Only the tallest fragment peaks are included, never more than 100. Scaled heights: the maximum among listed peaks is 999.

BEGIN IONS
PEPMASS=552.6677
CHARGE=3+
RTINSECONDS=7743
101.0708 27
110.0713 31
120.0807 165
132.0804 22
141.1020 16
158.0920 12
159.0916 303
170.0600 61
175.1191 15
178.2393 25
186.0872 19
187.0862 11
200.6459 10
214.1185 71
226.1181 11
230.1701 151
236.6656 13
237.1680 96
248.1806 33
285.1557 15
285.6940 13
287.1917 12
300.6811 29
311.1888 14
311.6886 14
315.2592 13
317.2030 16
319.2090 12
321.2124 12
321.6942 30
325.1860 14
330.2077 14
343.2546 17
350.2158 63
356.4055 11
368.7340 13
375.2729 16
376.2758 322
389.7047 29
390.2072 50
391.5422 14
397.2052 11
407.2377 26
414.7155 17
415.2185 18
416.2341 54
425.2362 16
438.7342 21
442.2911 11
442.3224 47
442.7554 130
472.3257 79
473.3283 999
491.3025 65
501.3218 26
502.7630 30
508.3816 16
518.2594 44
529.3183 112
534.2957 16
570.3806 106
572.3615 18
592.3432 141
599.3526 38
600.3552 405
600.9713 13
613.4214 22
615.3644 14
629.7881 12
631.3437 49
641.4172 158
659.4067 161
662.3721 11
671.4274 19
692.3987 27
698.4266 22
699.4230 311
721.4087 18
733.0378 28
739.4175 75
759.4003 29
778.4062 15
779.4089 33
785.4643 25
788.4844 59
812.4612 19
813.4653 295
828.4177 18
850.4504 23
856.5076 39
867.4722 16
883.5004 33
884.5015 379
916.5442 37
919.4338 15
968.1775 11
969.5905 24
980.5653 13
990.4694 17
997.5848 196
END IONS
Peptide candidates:
  [TMT6plex]-GEIAVNALWPK[TMT6plex] (secure)
PTMs: a TMT 6/10/11-plex tag on the N-terminus and a TMT 6/10/11-plex tag on K11
Elemental formula: C72[13C]8H128N16[15N]2O19
Theoretical neutral mass: 1654.9812 Da
Bond coverage: 10 of 10
Taxon: Felis catus
Observed mass: 1654.981 Da
Residues the ladder does not order: none
Fragment matches:
mz,ion
376.28,y1
473.33,y2
237.17,y2++
659.41,y3
330.21,y3++
287.19,b1
416.23,b2
529.32,b3
600.36,b4
699.42,b5
813.47,b6
884.50,b7
997.58,b8
321.69,y3-NH3++
867.47,b7-NH3
980.57,b8-NH3
501.32,a3
572.36,a4
671.43,a5
856.51,a7
969.59,a8
158.09,internal NA-CO
186.09,internal NA
214.12,internal VN
285.16,internal AVN
159.09,imm. W
230.17,whole tag

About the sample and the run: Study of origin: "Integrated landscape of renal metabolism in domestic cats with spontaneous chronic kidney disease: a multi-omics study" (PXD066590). The specimen is from Felis catus. Sample conditions: material: kidney medulla. The sample was digested using trypsin. The instrument used was Orbitrap Fusion Lumos.